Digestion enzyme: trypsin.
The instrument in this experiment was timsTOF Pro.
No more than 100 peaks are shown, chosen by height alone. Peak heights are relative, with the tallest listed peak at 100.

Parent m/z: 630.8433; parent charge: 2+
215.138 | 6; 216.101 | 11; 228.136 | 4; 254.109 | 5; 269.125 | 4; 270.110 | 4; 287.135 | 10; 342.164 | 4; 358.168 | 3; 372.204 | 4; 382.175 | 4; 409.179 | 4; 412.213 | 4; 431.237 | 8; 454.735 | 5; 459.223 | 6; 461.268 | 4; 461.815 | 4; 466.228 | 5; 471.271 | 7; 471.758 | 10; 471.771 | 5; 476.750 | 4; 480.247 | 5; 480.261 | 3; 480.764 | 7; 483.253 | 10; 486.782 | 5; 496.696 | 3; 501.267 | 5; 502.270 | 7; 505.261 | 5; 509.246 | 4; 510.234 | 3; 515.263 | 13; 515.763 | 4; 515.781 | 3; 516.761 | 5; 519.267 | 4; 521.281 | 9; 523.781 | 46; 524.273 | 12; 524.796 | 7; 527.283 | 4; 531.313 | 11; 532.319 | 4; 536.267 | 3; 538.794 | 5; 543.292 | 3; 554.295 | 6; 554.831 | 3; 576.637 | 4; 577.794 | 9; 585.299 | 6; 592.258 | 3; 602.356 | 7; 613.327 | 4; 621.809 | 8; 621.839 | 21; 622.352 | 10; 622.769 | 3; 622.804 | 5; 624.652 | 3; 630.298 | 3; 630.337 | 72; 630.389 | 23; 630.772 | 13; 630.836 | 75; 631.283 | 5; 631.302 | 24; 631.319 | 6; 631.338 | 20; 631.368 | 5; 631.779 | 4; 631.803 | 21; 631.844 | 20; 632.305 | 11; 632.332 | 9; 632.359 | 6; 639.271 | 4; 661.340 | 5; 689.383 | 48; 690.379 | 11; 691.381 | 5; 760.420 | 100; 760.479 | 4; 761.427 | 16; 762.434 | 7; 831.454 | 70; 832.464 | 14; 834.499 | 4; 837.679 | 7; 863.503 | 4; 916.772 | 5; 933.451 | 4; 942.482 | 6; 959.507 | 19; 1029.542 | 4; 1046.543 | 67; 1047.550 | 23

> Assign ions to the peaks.
760.420 [y(8)]; 831.454 [y(9)]; 1046.543 [y(11)]; 689.383 [y(7)]; 523.781 [y(11)++]; 1047.550 [y(11) M+1]; 621.839 [precursor-H2O++]; 959.507 [y(10)]; 761.427 [y(8) M+1]; 832.464 [y(9) M+1]; 515.263 [y(11)-NH3++]; 531.313 [y(5)]; 483.253 [b(5)-H2O]; 471.758 [y(10)-NH3++]; 287.135 [int. SQA]; 762.434 [y(8) M+2]; 602.356 [y(6)]; 942.482 [y(10)-NH3]; 215.138 [b(2)]; 554.295 [b(6)-H2O]; 501.267 [b(5)]; 372.204 [y(8)-NH3++]; 412.213 [b(4)-H2O]; 515.763 [y(11)-NH3++ M+1]; 269.125 [int. SQA-H2O]; 532.319 [y(5) M+1]; 480.261 [y(10)++]

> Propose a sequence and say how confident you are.
TISQAASAGDVIK (high)

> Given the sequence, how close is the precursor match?
We calculate m/z 630.8433, so the error is -0.1 ppm.

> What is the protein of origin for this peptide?
Cytochrome b-c1 complex subunit 2, mitochondrial (UQCRC2, P23004), residues 340 to 352; the same sequence is also encoded elsewhere (other genes: 2).

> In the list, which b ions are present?
b2 and b5.